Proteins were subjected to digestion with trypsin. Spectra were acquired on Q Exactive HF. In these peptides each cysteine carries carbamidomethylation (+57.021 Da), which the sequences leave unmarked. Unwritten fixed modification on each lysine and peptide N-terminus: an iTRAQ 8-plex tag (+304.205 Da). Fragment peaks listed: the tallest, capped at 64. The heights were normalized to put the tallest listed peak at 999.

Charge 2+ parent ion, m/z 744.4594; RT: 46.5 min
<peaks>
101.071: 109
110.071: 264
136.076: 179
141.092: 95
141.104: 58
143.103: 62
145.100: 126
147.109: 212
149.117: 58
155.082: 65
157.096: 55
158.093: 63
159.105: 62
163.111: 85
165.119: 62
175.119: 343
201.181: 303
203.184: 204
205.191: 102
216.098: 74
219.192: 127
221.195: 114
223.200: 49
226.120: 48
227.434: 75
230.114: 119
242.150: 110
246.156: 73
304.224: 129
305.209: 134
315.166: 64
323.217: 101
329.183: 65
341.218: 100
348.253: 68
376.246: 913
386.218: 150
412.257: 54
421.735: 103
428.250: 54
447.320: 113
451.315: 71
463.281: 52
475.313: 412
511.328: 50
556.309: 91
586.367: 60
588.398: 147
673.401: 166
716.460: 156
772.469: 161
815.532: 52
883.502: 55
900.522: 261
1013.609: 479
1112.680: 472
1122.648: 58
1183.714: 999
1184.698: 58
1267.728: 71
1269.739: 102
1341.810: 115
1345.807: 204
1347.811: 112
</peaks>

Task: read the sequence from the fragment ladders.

For precursor m/z 744.4594 and charge 2+: neutral mass 1486.904 Da.

y ions in order from the C-terminus, measured from water plus a proton (19.018):
y1 175.119: +156.101 = R
y2 246.156: +71.037 = A
y ion 586.367: +340.211 = an open gap
y ion 673.401: +87.034 = S
y ion 772.469: +99.068 = V
y ion 900.522: +128.053 = Q
y ion 1013.609: +113.087 = L/I
y ion 1112.680: +99.071 = V
MH+ - last y ion: 375.23 = A with the terminal +304.21

The b ions, taken from the N-terminus, build up from a proton (1.007):
b1 376.246: +375.239 = A with the terminal +304.21
b2 475.313: +99.067 = V
b3 588.398: +113.085 = L/I
b4 716.460: +128.062 = Q
b5 815.532: +99.072 = V

The steps fix AVLQVS<340.211>AR, where a mass stands for residues that they leave open. Any L could be I.

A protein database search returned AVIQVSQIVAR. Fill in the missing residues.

QIV accounts for the 340.211 gap (calc. 340.211).
The whole peptide comes to 1486.914 Da, against 1486.904 measured.

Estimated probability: 0.99
Assigned peaks:
mz,ion
175.119,y1+
246.156,y2+
586.367,y5+
673.401,y6+
772.469,y7+
900.522,y8+
1013.609,y9+
1112.680,y10+
376.246,b1+
475.313,b2+
588.398,b3+
716.460,b4+
815.532,b5+
158.093,y1-NH3+
883.502,y8-NH3+
348.253,a1+
447.320,a2+
216.098,int SQ
242.150,int IQ
315.166,int QVS
329.183,int SQI
341.218,int VIQ
412.257,int QIVA
428.250,int IQVS
101.071,immonium Q